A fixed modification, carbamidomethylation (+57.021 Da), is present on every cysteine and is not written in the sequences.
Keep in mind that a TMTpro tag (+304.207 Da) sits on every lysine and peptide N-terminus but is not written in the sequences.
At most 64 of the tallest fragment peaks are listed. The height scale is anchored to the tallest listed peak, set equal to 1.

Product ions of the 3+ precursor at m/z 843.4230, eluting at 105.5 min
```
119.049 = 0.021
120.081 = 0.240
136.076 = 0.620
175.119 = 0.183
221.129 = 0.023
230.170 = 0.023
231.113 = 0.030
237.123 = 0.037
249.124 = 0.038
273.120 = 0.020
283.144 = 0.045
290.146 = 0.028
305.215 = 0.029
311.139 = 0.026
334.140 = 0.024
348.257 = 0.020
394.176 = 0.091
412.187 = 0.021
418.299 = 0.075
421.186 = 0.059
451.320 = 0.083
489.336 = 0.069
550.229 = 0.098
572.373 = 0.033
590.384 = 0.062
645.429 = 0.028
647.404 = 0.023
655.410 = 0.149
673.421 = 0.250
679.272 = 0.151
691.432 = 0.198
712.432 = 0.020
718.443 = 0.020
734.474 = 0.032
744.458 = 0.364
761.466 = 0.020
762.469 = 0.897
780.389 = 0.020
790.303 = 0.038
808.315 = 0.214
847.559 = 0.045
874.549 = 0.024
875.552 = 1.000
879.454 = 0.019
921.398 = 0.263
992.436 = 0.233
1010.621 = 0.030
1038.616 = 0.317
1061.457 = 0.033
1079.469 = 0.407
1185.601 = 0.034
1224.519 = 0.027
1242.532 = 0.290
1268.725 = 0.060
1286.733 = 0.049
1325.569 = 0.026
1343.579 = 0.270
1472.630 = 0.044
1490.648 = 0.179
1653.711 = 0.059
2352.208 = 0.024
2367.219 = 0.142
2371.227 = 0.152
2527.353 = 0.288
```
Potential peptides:
  LATTALYFTYSALEEEMDR 99%
Modified residues: only the fixed ones
Elemental formula: C107[13C]7H175N23[15N]2O37S
Precursor error: -0.2 ppm
Protein match: Heme oxygenase 2 (Hmox2, P23711)
Residues: 68-86
Taxon: Rattus norvegicus
Order taken from the database: none
Peak identities: 120.081 = F immonium, 136.076 = Y immonium, 175.119 = y1, 221.129 = int FT-CO, 231.113 = int FT-H2O, 249.124 = int FT, 273.120 = y2-NH3, 283.144 = int YF-CO, 290.146 = y2, 305.215 = tag ion, 311.139 = int YF, 394.176 = int YFT-H2O, 412.187 = int YFT, 418.299 = b1, 421.186 = y3, 489.336 = b2, 550.229 = y4, 572.373 = b3-H2O, 590.384 = b3, 673.421 = b4-H2O, 679.272 = y5, 691.432 = b4, 734.474 = a5, 744.458 = b5-H2O, 762.469 = b5, 790.303 = y6-H2O, 808.315 = y6, 847.559 = a6, 875.552 = b6, 921.398 = y7, 992.436 = y8, 1010.621 = a7, 1038.616 = b7, 1061.457 = y9-H2O, 1079.469 = y9, 1224.519 = y10-H2O, 1242.532 = y10, 1268.725 = b9-H2O, 1286.733 = b9, 1325.569 = y11-H2O, 1343.579 = y11, 1472.630 = y12-H2O, 1490.648 = y12, 1653.711 = y13

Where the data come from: The sample under study is from Rattus norvegicus. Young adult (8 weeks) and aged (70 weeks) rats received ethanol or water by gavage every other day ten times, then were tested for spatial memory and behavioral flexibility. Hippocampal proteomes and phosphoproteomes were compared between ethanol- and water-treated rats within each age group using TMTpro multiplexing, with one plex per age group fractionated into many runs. Digested with trypsin. Which instrument? Q Exactive HF.